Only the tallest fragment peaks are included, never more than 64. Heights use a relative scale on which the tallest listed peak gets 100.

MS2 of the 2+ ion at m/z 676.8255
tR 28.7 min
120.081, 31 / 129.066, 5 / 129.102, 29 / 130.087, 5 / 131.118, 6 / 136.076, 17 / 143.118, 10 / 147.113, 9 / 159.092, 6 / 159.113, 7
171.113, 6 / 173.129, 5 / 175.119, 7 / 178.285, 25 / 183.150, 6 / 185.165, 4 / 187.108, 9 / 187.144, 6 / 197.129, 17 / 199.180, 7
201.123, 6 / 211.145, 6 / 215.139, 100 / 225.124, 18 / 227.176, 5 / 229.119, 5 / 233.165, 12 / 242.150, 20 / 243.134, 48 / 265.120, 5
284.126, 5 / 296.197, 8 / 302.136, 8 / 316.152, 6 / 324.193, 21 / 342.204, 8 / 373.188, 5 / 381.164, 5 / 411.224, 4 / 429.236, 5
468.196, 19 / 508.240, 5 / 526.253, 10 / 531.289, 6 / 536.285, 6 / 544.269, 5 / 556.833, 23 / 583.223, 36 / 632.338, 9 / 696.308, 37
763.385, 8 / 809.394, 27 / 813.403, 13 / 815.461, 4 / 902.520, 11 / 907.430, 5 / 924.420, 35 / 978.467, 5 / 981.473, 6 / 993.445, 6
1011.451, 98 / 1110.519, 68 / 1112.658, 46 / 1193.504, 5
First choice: EIVSDLIDSCMK
Conf.: very high
Chemical formula: C56H97N13O21S2
Monoisotopic mass: 1351.6363 Da
Explained intensity: 64%
Observed mass: 1351.636 Da
Order not fixed by the main ion series: E1-I2, C10-M11
Peak identities: 215.139: a2, 1011.451: y9, 1110.519: y10, 243.134: b2, 696.308: y6, 583.223: y5, 924.420: y8, 129.102: y1-H2O, 809.394: y7, 324.193: b3-H2O, 468.196: y4, 225.124: b2-H2O, 526.253: b5-H2O, 187.108: internal VS, 147.113: y1, 342.204: b3, 302.136: internal VSD, 199.180: internal LI-CO, 159.113: internal VS-CO, 993.445: y9-H2O, 201.123: internal DL-CO, 316.152: internal SDL, 229.119: internal DL, 130.087: y1-NH3, 284.126: internal VSD-H2O, 227.176: internal LI, 381.164: y3, 429.236: b4, 411.224: b4-H2O

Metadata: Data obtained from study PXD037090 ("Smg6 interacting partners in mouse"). The sample under study is from Mus musculus. Experimental condition: material: chromatoid body from testis; genotype: control (Smg6 floxed, Ngn3-Cre negative); extract: DDX4 immunoprecipitation (chromatoid body isolation). Peptides were produced with trypsin as the protease. Spectra were recorded on LTQ Orbitrap Elite using HCD fragmentation.